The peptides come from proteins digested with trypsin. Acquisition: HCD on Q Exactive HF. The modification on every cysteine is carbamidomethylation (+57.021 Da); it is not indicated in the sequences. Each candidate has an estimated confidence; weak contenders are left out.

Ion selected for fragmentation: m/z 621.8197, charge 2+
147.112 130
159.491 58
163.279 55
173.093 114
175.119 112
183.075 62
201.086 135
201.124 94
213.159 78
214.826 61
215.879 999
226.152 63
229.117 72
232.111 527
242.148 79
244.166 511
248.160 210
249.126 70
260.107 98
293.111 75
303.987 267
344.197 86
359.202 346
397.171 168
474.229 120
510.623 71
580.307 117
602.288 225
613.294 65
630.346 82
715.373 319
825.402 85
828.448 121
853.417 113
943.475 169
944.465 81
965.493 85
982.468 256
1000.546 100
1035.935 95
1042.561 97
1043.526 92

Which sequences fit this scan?
EAVDLLQDPSR
Match confidence: firm, 99%

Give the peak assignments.
y1 = 175.119, y3 = 359.202, y4 = 474.229, y5 = 602.288, y6 = 715.373, y7 = 828.448, y8 = 943.475, y9 = 1042.561, b2 = 201.086, b2-H2O = 183.075, b4-H2O = 397.171, a2 = 173.093

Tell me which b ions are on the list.
b2.